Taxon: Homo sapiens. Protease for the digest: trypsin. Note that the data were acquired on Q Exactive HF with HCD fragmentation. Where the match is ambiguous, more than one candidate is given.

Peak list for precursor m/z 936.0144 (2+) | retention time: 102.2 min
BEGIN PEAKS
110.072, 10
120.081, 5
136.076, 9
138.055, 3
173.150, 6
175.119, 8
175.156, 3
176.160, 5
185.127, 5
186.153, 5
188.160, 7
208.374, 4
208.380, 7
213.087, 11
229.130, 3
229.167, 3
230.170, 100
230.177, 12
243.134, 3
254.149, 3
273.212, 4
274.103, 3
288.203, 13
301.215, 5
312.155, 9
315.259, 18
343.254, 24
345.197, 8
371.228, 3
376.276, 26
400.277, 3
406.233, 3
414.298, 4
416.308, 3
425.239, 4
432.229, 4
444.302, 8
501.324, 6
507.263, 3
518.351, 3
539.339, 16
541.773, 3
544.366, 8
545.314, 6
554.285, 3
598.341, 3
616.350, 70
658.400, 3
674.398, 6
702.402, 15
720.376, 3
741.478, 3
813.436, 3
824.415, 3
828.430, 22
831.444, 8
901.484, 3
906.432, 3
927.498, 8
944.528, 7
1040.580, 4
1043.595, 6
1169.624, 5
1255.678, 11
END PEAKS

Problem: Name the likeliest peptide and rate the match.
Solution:
1) (tmt)-LTGDPDVLEYYK(tmt) 99%

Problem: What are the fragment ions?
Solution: 136.08: imm Y | 213.09: int DP | 230.17: intact tag | 243.13: int LE | 274.10: int TGD | 312.16: int PDV | 315.26: a1 | 343.25: b1 | 376.28: y1 | 416.31: a2 | 425.24: int PDVL | 444.30: b2 | 501.32: b3 | 539.34: y2 | 554.29: int PDVLE | 598.34: b4-18 | 616.35: b4 | 702.40: y3 | 813.44: y4-18 | 828.43: b6 | 831.44: y4 | 927.50: b7 | 944.53: y5 | 1040.58: b8 | 1043.60: y6 | 1169.62: b9 | 1255.68: y8

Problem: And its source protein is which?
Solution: GRB2-associated-binding protein 1 (GAB1, Q13480), residues 38 to 49.

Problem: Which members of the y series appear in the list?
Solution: y1, y2, y3, y4, y5, y6 and y8.

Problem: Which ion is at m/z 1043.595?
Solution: m/z 1043.595 = y6; the last 6 residues (VLEYYK), charge 1+.

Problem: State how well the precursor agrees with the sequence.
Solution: theoretical_mz=936.0138; error=+0.7 ppm.